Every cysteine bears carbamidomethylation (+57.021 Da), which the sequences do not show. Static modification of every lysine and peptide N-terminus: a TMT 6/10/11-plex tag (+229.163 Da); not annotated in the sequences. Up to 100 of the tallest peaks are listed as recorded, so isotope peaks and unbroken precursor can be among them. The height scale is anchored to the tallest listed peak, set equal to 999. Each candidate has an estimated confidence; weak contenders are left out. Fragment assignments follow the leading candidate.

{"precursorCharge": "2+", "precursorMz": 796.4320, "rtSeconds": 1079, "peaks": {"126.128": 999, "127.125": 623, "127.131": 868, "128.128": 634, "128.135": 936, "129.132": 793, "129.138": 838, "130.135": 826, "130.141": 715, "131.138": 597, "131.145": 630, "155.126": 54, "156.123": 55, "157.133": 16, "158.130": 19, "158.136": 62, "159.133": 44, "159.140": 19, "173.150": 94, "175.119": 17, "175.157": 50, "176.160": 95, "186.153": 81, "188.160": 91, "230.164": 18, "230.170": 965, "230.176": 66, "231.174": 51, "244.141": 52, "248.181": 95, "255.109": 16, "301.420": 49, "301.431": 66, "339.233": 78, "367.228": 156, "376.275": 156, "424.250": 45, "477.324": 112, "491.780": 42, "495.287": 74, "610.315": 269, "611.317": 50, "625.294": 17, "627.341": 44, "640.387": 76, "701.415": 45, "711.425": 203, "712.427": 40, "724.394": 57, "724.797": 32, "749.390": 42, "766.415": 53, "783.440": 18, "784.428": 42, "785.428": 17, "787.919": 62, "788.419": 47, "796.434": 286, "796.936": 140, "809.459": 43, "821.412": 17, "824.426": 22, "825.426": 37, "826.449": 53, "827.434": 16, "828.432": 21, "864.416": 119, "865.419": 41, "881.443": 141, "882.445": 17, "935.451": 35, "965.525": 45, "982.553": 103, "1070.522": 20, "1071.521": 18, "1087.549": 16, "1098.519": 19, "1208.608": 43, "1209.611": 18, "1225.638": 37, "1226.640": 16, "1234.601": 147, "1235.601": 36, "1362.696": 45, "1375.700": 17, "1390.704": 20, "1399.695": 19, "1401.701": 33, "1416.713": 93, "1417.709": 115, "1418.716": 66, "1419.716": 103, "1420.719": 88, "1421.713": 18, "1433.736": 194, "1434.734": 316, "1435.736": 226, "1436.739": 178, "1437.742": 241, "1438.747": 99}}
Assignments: [(126.13, "tag reporter"), (127.13, "tag reporter"), (127.13, "tag reporter"), (128.13, "tag reporter"), (128.14, "tag reporter"), (129.13, "tag reporter"), (129.14, "tag reporter"), (130.14, "tag reporter"), (130.14, "tag reporter"), (131.14, "tag reporter"), (131.15, "tag reporter"), (230.17, "intact tag"), (231.17, "intact tag isotope"), (339.23, "a1"), (367.23, "b1"), (376.28, "y1"), (424.25, "b2"), (477.32, "y2"), (491.78, "y6(2+)"), (495.29, "b3"), (610.32, "b4"), (611.32, "b4 isotope"), (640.39, "y3"), (711.43, "y4"), (712.43, "y4 isotope"), (749.39, "b5-NH3"), (766.42, "b5"), (787.92, "prec-NH3(2+)"), (788.42, "prec-NH3(2+) isotope"), (796.43, "prec(2+)"), (796.94, "prec(2+) isotope"), (826.45, "y5"), (864.42, "b6-NH3"), (865.42, "b6-NH3 isotope"), (881.44, "b6"), (882.45, "b6 isotope"), (935.45, "b7-NH3"), (965.53, "y6-NH3"), (982.55, "y6"), (1098.52, "b8-NH3"), (1208.61, "y9-NH3"), (1209.61, "y9-NH3 isotope"), (1225.64, "y9"), (1226.64, "y9 isotope")]
Call: HGADRDAYTK
Reliability: near certain, 99%
Explained intensity: 77% | Cleavages seen: 9 of 9 | Protein match: Ankyrin-2 (Ank2, Q8C8R3) | Residues: 717-726 | Taxon: Mus musculus | Neutral mass: 1590.849 Da

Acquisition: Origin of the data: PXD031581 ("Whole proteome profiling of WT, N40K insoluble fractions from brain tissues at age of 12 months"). Sample: Mus musculus. Sample details: run type: fraction series; material: hippocampus; time: 12 months of age; extract: RIPA-insoluble fraction (8 M urea, 2% SDS); tmt mix: wild type and N40K transgenic; fraction: 34. For digestion, trypsin was used. Fragmentation was carried out by HCD, with Q Exactive HF as the instrument.